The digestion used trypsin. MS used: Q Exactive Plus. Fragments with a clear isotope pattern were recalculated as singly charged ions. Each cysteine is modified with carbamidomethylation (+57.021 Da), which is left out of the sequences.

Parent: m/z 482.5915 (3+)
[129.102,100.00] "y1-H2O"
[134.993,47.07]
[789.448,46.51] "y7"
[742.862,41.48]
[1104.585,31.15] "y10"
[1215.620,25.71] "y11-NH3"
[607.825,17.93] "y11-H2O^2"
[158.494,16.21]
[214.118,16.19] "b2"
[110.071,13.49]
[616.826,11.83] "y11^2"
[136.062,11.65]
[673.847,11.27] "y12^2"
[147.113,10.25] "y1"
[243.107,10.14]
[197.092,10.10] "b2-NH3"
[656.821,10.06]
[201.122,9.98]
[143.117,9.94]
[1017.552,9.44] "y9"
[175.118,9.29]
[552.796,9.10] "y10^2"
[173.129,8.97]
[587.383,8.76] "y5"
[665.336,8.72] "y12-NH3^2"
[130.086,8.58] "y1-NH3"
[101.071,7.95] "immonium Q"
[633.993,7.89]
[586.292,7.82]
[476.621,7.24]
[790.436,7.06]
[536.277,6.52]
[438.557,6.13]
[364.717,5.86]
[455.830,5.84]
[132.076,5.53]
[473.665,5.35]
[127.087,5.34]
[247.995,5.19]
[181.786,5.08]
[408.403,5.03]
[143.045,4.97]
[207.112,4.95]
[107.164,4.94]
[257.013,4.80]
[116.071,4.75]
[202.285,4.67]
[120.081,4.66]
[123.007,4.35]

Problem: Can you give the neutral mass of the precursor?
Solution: That works out to 1444.753 Da: (m/z − 1.00728) × 3.

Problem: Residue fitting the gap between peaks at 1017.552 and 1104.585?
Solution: Subtraction gives 87.033, which matches the residue mass of serine (S) (87.032).

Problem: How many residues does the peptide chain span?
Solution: 13 amino acid residues.

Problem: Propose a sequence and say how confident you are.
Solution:
#1 VNQSDISDAQIKK	0.99

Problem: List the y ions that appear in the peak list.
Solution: y1, y5, y7, y9, y10, y11 and y12.

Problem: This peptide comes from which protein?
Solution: Transcriptional regulator YqjI (yqjI, P64588), residues 179 to 191.

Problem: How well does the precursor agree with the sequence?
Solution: The calculated m/z equals 482.5913; accordingly, the error equals +0.3 ppm.

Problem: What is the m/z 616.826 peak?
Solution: m/z 616.826 corresponds to y11^2, i.e. the last 11 residues (QSDISDAQIKK), charge 2+.